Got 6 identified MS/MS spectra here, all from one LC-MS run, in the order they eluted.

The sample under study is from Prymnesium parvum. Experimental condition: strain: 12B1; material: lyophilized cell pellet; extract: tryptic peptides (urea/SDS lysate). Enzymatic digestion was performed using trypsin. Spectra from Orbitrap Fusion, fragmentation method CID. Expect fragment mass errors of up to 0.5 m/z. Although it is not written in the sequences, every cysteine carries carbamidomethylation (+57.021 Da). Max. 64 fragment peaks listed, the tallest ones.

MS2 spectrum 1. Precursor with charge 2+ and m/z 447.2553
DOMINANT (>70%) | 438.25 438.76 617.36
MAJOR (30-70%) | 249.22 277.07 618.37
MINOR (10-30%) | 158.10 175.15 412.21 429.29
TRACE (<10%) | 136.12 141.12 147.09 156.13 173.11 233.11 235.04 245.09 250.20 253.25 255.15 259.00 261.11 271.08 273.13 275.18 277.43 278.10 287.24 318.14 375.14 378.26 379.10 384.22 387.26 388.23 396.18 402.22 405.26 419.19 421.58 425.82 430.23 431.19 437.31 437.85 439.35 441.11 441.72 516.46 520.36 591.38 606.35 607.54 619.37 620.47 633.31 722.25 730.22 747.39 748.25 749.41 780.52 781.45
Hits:
* LYTQLQK (98%)
Mods: none
Formula: C41H68N10O12
Fragment assignments: 147.09 [y1] | 275.18 [y2] | 516.46 [y4] | 617.36 [y5] | 780.52 [y6] | 277.07 [b2] | 378.26 [b3] | 747.39 [b6] | 249.22 [a2] | 438.25 [precursor-H2O 2+] | 136.12 [imm Y] | 618.37 [y5 M+1] | 748.25 [b6 M+1] | 781.45 [y6 M+1]

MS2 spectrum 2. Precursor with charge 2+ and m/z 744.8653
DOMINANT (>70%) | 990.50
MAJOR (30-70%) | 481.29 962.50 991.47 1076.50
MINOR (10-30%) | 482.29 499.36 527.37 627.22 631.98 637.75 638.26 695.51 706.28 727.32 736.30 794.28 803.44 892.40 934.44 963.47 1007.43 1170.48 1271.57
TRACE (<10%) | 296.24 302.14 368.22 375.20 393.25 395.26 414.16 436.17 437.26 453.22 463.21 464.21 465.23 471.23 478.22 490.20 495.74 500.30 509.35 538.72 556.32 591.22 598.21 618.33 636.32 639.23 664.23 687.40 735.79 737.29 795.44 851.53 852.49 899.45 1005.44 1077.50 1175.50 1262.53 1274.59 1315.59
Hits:
* TLGGGLPVGVCCGNK (90%)
Mods: only the fixed ones
Formula: C61H105N19O20S2
Fragment assignments: 478.22 [y4] | 638.26 [y5] | 794.28 [y7] | 990.50 [y9] | 495.74 [y9 2+] | 1274.59 [y13] | 637.75 [y13 2+] | 499.36 [b6] | 695.51 [b8] | 851.53 [b10] | 368.22 [b5-H2O] | 481.29 [b6-H2O] | 471.23 [a6] | 482.29 [b6-H2O M+1] | 500.30 [b6 M+1] | 639.23 [y5 M+1] | 795.44 [y7 M+1] | 852.49 [b10 M+1] | 991.47 [y9 M+1]

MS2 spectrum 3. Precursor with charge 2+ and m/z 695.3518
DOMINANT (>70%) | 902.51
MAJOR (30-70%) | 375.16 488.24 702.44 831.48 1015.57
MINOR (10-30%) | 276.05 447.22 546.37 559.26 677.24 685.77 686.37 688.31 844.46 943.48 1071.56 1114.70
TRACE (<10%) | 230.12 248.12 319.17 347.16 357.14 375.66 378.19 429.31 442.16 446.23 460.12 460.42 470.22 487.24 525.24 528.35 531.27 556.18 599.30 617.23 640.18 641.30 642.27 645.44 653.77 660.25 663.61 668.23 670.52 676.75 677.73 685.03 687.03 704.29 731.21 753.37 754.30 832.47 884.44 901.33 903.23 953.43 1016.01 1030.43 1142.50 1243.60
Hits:
* CDVIAEGVVQATK (99%)
Mods: only the fixed ones
Formula: C58H100N16O21S
Fragment assignments: 319.17 [y3] | 447.22 [y4] | 546.37 [y5] | 645.44 [y6] | 702.44 [y7] | 831.48 [y8] | 902.51 [y9] | 1015.57 [y10] | 1114.70 [y11] | 276.05 [b2] | 375.16 [b3] | 488.24 [b4] | 559.26 [b5] | 688.31 [b6] | 844.46 [b8] | 943.48 [b9] | 1071.56 [b10] | 1142.50 [b11] | 1243.60 [b12] | 230.12 [y2-H2O] | 429.31 [y4-H2O] | 528.35 [y5-H2O] | 884.44 [y9-H2O] | 357.14 [b3-H2O] | 470.22 [b4-H2O] | 347.16 [a3] | 531.27 [a5] | 686.37 [precursor-H2O 2+] | 832.47 [y8 M+1]

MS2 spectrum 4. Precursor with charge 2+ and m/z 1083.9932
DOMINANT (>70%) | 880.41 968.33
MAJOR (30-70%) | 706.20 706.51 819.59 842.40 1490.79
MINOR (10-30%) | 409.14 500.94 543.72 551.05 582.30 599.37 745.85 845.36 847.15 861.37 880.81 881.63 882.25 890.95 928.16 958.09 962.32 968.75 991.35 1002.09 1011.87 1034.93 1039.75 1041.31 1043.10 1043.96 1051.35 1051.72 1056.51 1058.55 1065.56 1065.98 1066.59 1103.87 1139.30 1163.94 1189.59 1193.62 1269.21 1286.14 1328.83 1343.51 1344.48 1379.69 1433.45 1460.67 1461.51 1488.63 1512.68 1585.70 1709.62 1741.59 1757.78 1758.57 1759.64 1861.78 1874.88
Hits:
* ENQSSAGGSDASGEALPSISFR (90%)
Mods: none
Formula: C88H139N27O37
Fragment assignments: 409.14 [y3] | 706.20 [y6] | 819.59 [y7] | 582.30 [y11 2+] | 962.32 [y20 2+] | 1461.51 [b16] | 1058.55 [y10-H2O] | 599.37 [b6-H2O] | 1741.59 [b19-NH3]

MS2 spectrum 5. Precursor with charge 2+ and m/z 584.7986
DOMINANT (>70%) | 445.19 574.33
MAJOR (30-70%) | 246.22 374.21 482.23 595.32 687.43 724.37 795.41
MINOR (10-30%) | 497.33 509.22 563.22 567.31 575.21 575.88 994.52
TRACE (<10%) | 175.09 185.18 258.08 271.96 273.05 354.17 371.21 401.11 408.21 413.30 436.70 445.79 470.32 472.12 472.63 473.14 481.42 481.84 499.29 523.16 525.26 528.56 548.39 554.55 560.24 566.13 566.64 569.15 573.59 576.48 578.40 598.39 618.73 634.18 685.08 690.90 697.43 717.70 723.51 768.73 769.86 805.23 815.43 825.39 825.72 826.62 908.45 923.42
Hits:
* [Gln->pyro-Glu]-QLEQLEAQAR (99%)
Mods: cyclisation to pyroglutamate on the N-terminus
Formula: C49H81N15O18
Fragment assignments: 175.09 [y1] | 246.22 [y2] | 374.21 [y3] | 445.19 [y4] | 574.33 [y5] | 687.43 [y6] | 815.43 [y7] | 408.21 [y7 2+] | 472.63 [y8 2+] | 354.17 [b3] | 482.23 [b4] | 595.32 [b5] | 724.37 [b6] | 795.41 [b7] | 923.42 [b8] | 994.52 [b9] | 578.40 [b5-NH3] | 567.31 [a5] | 575.88 [precursor-H2O 2+] | 575.21 [y5 M+1]

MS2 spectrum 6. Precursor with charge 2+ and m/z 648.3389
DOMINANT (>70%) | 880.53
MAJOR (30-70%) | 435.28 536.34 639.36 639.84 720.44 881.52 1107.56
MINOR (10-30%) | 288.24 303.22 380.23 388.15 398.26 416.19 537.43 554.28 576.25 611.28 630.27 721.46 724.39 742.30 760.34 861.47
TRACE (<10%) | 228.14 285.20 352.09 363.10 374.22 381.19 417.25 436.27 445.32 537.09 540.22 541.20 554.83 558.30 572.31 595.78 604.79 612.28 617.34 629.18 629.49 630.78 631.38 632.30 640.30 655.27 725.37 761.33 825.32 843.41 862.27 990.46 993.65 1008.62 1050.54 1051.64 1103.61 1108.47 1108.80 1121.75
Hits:
* STGGLCALTFLR (99%)
Mods: only the fixed ones
Formula: C56H94N16O17S
Fragment assignments: 288.24 [y2] | 435.28 [y3] | 536.34 [y4] | 720.44 [y6] | 880.53 [y7] | 993.65 [y8] | 1050.54 [y9] | 1107.56 [y10] | 554.28 [y10 2+] | 604.79 [y11 2+] | 303.22 [b4] | 416.19 [b5] | 576.25 [b6] | 760.34 [b8] | 861.47 [b9] | 1008.62 [b10] | 228.14 [b3-H2O] | 285.20 [b4-H2O] | 398.26 [b5-H2O] | 558.30 [b6-H2O] | 629.18 [b7-H2O] | 630.27 [b7-NH3] | 742.30 [b8-H2O] | 843.41 [b9-H2O] | 990.46 [b10-H2O] | 1103.61 [b11-H2O] | 388.15 [a5] | 639.36 [precursor-H2O 2+] | 436.27 [y3 M+1] | 721.46 [y6 M+1] | 761.33 [b8 M+1] | 881.52 [y7 M+1] | 1051.64 [y9 M+1] | 1108.47 [y10 M+1]